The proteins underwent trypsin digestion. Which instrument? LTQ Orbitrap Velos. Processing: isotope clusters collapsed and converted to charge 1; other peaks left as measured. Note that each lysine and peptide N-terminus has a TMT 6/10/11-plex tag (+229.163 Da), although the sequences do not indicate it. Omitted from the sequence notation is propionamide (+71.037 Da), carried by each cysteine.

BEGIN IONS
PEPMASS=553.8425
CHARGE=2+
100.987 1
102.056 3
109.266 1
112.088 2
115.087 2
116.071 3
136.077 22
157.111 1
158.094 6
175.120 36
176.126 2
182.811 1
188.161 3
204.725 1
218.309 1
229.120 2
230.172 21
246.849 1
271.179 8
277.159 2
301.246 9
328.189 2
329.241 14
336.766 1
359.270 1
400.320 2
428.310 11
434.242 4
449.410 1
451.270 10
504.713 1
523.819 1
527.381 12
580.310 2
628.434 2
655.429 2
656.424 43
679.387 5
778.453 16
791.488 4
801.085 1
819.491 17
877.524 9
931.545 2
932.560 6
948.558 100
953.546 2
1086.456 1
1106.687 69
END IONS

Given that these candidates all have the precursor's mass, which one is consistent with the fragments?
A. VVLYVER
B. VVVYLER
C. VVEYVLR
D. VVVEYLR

Which one? D, VVVEYLR. Series b and y, matched ions: 6 for A, 8 for B, 7 for C and 10 for D.

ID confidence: 0.99
Ions assigned:
| m/z | ion |
|---|---|
| 175.120 | y1 +R |
| 451.270 | y3 +YL |
| 580.310 | y4 +E |
| 679.387 | y5 +V |
| 778.453 | y6 +V |
| 329.241 | b1 +V |
| 428.310 | b2 +V |
| 527.381 | b3 +V |
| 656.424 | b4 +E |
| 819.491 | b5 +Y |
| 157.111 | y1-H2O |
| 158.094 | y1-NH3 |
| 271.179 | y2-NH3 |
| 434.242 | y3-NH3 |
| 301.246 | a1 |
| 791.488 | a5 |
| 1106.687 | prec |
| 229.120 | int. VE |
| 277.159 | int. YL |
| 328.189 | int. VVE |
| 102.056 | E immonium |
| 112.088 | R-NH3 immonium |
| 136.077 | Y immonium |
| 230.172 | tag ion |
| 176.126 | y1 M+1 |